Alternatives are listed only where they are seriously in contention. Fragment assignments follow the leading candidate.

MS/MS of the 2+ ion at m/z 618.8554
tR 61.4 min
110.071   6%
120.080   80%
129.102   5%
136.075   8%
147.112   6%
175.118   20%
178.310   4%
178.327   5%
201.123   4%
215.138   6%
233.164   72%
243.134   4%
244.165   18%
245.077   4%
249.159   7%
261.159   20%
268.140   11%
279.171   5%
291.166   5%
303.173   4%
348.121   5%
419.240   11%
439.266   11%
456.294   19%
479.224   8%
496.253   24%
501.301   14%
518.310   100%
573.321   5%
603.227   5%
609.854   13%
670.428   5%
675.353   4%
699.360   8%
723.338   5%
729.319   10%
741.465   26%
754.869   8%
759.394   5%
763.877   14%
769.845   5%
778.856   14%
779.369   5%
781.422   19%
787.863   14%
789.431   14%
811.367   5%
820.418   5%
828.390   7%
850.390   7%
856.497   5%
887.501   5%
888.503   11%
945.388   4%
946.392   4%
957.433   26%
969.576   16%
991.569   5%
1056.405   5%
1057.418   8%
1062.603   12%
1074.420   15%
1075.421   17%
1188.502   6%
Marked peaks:
y1	175.118
y4	456.294
y6	670.428
y7	741.465
y8	856.497
y9	969.576
b2	268.140
b4	496.253
b7	781.422
b9	991.569
b10	1062.603
y4-NH3	439.266
b4-NH3	479.224
parent-H2O 2+	609.854
Best hit: [Gln->pyro-Glu]-QRLDATIPLAR (confident)
Modifications: cyclisation to pyroglutamate on the N-terminus
Chemical formula: C54H93N17O16
Monoisotopic mass: 1235.6986 Da
Precursor mass error: -1.9 ppm
Matched intensity: 23%
Bond coverage: 7 of 10
Protein: U4/U6 snRNP-specific spliceosomal protein (AAT19DRAFT_11524, A0A2S9ZX13)
Protein's organism: Rhodotorula toruloides
Measured neutral mass: 1235.696 Da
Residues whose order the peaks leave open: Q1-R2, T6-I7, P8-L9

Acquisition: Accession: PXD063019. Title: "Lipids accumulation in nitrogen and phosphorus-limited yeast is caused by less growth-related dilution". Organisms in this study: Yarrowia lipolytica and Rhodotorula toruloides. Cryomilled cells lysed in SDS, reduced, NEM-alkylated, methanol-chloroform precipitated, UPS2 spiked, LysC/trypsin digested, medium-pH reverse-phase fractionated into 24 fractions; label-free DDA on nLC-1200 with Orbitrap Fusion Lumos, 90-min gradient. Sample conditions: strain: IFO0880; material: cells; method: label-free data-dependent acquisition, Orbitrap Fusion Lumos. Enzymatic digestion was performed using trypsin. Ion dissociation was performed by HCD.